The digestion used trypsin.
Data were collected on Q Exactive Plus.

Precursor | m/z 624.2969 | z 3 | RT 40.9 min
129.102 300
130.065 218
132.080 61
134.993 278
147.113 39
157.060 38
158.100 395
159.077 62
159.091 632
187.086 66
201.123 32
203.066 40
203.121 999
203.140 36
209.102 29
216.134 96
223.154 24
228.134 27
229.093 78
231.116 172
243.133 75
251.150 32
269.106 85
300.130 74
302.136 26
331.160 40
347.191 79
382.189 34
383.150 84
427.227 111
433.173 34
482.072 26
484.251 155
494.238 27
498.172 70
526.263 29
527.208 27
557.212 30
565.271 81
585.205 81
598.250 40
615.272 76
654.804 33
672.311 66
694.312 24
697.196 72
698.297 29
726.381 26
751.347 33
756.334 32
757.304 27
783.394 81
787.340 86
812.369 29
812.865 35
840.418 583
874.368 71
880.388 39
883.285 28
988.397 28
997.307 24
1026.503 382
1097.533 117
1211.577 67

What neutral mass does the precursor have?
The value is 1869.869 Da, the product of (m/z − 1.00728) and 3.

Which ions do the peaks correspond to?
y(1)-H2O+ = 129.102, y(1)+ = 147.113, immonium W = 159.091, int SD = 203.066, a(2)+ = 203.121, int HA = 209.102, int IN = 228.134, int NN = 229.093, b(2)+ = 231.116, int LE = 243.133, int NNA = 300.130, int VSD = 302.136, y(3)+ = 347.191, b(4)+ = 433.173, y(4)+ = 484.251, y(12)-NH3++ = 654.804, y(6)+ = 726.381, b(7)-H2O+ = 756.334, y(7)+ = 783.394, y(15)-NH3++ = 812.369, y(15)-NH3++ isotope = 812.865, y(8)+ = 840.418, y(9)+ = 1026.503, y(10)+ = 1097.533, y(11)+ = 1211.577

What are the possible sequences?
  MVSDINNAWGGLEHAEK	near certain, 99%

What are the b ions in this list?
b2 and b4.

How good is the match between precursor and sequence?
The error is +0.5 ppm relative to the theoretical m/z of 624.2966.

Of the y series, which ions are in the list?
y1, y3, y4, y6, y7, y8, y9, y10 and y11.

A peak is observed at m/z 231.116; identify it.
The ion b(2)+ gives the peak at m/z 231.116; it corresponds to the first 2 residues (MV), charge 1+.